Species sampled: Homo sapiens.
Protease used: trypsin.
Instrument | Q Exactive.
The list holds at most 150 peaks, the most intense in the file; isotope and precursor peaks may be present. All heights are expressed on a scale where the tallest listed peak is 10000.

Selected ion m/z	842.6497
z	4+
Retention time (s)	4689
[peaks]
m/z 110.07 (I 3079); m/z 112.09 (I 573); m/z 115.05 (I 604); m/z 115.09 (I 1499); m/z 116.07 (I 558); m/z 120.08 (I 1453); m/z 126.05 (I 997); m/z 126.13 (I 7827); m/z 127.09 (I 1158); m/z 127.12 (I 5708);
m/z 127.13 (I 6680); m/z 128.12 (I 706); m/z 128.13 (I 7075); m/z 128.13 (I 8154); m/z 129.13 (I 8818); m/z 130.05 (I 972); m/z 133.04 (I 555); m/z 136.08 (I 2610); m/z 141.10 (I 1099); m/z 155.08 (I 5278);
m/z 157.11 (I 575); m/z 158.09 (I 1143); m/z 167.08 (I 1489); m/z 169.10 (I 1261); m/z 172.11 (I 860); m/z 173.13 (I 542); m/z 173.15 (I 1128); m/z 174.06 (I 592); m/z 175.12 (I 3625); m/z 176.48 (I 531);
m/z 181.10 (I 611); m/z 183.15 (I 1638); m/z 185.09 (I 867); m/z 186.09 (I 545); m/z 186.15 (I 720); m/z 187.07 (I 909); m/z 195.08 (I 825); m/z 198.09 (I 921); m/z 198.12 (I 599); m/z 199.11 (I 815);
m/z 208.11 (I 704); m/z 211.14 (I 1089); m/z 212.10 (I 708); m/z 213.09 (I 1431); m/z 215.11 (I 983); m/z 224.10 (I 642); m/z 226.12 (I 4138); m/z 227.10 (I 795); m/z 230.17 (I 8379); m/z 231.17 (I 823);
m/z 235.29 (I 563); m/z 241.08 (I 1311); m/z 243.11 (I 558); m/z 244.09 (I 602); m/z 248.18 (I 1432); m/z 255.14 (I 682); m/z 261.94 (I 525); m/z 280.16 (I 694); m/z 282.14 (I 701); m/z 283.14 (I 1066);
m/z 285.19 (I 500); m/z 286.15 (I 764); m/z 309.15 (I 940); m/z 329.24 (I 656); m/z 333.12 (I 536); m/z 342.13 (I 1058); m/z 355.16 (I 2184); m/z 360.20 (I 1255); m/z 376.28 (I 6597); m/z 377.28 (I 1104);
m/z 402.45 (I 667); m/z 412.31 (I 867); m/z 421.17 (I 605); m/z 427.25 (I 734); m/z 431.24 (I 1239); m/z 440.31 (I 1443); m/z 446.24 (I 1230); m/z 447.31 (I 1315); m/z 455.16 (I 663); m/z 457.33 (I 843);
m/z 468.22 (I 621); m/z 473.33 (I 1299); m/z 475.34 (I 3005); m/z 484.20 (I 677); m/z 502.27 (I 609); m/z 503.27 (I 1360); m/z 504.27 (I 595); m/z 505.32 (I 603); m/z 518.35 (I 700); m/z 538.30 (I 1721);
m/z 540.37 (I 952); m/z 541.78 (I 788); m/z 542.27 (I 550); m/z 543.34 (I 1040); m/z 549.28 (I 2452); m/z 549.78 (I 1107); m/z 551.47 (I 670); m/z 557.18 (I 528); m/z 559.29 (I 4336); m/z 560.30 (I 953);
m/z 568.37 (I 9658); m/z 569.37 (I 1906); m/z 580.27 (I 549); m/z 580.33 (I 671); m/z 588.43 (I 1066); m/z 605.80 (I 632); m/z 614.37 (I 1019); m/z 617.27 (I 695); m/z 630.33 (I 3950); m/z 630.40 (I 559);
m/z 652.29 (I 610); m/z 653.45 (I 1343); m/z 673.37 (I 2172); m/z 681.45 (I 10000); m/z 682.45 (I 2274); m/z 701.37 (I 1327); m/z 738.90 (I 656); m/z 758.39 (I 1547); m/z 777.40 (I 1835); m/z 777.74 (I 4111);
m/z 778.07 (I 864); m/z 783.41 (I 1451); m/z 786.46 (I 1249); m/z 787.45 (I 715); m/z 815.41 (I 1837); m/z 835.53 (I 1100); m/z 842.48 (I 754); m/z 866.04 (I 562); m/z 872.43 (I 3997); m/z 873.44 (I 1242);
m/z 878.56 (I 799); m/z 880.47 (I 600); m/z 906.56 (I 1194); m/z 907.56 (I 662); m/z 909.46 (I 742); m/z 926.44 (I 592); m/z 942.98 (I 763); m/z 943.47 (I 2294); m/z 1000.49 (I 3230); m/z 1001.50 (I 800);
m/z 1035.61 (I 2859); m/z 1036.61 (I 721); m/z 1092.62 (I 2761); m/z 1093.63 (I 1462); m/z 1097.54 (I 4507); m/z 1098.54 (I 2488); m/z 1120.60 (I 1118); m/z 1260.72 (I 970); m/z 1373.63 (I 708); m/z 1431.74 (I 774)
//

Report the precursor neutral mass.
The calculation (m/z − 1.00728) × 4 returns 3366.570 Da.

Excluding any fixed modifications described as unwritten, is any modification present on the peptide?
Yes, it has a TMT 6/10/11-plex tag on the N-terminus and phosphorylation on S13.

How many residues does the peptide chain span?
Residues: 36.

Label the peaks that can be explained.
175.12 (y1+ +R); 360.20 (y4+ +GAG); 431.24 (y5+ +A); 502.27 (y6+ +A); 559.29 (y7+ +G); 630.33 (y8+ +A); 701.37 (y9+ +A); 758.39 (y10+ +G); 815.41 (y11+ +G); 872.43 (y12+ +G); 943.47 (y13+ +A); 1000.49 (y14+ +G); 1097.54 (y15+ +P); 549.28 (y15++); 440.31 (b2+ +(+229.16)-PL); 568.37 (b3+ +Q); 681.45 (b4+ +L); 835.53 (b6+ +PG); 906.56 (b7+ +A); 1035.61 (b8+ +E); 1092.62 (b9+ +G); 1260.72 (b11+ +PA); 157.11 (y1-H2O+); 158.09 (y1-NH3+); 215.11 (y2-NH3+); 286.15 (y3-NH3+); 542.27 (y7-NH3+); 926.44 (y13-NH3+); 412.31 (a2+); 540.37 (a3+); 653.45 (a4+); 878.56 (a7+); 115.05 (internal-GG); 127.09 (internal-PG-CO); 141.10 (internal-PA-CO); 155.08 (internal-PG); 169.10 (internal-PA); 183.15 (internal-LP-CO); 186.09 (internal-GAG); 187.07 (internal-EG); 199.11 (internal-EP-CO); 211.14 (internal-LP); 226.12 (internal-PGA); 227.10 (internal-EP); 243.11 (internal-GAGG); 244.09 (internal-EGG); 283.14 (internal-PGAG); 355.16 (internal-PGAE); 112.09 (R-NH3 immonium); 230.17 (whole tag); 126.13 (reporter ion); 127.12 (reporter ion); 127.13 (reporter ion); 128.12 (reporter ion); 128.13 (reporter ion); 128.13 (reporter ion); 129.13 (reporter ion); 231.17 (whole tag isotope); 549.78 (y15++ isotope); 560.30 (y7+ isotope); 569.37 (b3+ isotope); 682.45 (b4+ isotope); 873.44 (y12+ isotope); 907.56 (b7+ isotope); 1001.50 (y14+ isotope); 1036.61 (b8+ isotope); 1093.63 (b9+ isotope); 1098.54 (y15+ isotope)

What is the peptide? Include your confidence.
(+229.16)-PLQLPGAEGPAIS(+79.97)DGEEGGGEPGAGGGAAGAAGAGR
P(correct): 0.99

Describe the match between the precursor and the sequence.
The calculated value is m/z 842.6493, and the resulting error is +0.5 ppm.

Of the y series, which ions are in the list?
y1, y4, y5, y6, y7, y8, y9, y10, y11, y12, y13, y14 and y15.

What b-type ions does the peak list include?
b2, b3, b4, b6, b7, b8, b9 and b11.

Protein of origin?
La-related protein 1 (LARP1, Q6PKG0), residues 78 to 113.